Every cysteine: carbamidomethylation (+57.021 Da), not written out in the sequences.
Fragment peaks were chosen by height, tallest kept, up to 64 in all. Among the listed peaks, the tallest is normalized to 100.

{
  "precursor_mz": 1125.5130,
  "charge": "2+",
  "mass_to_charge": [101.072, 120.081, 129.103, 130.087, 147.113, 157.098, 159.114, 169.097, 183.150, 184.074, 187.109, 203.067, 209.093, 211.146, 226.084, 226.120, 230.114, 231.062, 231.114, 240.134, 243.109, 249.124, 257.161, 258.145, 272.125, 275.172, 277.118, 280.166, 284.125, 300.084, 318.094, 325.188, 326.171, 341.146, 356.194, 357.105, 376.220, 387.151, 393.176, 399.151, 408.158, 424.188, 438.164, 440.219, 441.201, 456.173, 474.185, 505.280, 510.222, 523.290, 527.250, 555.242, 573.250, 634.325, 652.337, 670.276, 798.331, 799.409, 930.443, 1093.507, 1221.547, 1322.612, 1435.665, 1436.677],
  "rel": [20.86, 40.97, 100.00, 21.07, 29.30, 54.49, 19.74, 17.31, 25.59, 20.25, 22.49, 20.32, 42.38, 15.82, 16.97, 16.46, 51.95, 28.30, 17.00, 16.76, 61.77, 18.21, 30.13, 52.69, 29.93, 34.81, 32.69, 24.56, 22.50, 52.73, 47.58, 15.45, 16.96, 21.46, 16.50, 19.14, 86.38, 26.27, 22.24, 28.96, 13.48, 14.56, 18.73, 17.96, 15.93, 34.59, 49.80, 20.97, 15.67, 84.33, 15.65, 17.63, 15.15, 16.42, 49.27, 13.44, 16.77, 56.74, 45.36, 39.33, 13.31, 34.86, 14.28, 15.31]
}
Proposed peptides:
- GVDDSVNQLTQYMFEFTQK | 0.90
Chemical formula: C99H148N24O34S
Theoretical neutral mass: 2249.0310 Da
Explained intensity: 77%
Protein match: Glycogen [starch] synthase (gsy-1, O93869)
Position in protein: 549-567
Taxon: Neurospora crassa
Neutral mass: 2249.011 Da
Matched peaks:
- y1, 147.113
- y2, 275.172
- y3, 376.220
- y4, 523.290
- y5, 652.337
- y6, 799.409
- y7, 930.443
- y8, 1093.507
- y10, 1322.612
- b2, 157.098
- b3, 272.125
- b4, 387.151
- b5, 474.185
- b6, 573.250
- y1-NH3, 130.087
- y2-H2O, 257.161
- y2-NH3, 258.145
- y4-H2O, 505.280
- y5-H2O, 634.325
- b5-H2O, 456.173
- b6-H2O, 555.242
- b7-NH3, 670.276
- b8-NH3, 798.331
- a2, 129.103
- internal SV-CO, 159.114
- internal SV-H2O, 169.097
- internal SV, 187.109
- internal DS, 203.067
- internal TQ, 230.114
- internal DD, 231.062
- internal FT-H2O, 231.114
- internal NQ, 243.109
- internal FT, 249.124
- internal FE, 277.118
- internal DDS-H2O, 300.084
- internal DDS, 318.094
- internal NQL, 356.194
- internal TQY, 393.176
- internal MFE, 408.158
- internal FEF, 424.188
- imm Q, 101.072
- imm F, 120.081

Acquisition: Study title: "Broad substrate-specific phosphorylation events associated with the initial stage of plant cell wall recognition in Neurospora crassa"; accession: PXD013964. This sample is of Neurospora crassa origin. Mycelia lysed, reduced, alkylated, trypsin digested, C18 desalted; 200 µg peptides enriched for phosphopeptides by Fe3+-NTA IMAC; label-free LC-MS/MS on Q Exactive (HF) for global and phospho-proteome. enzyme=trypsin.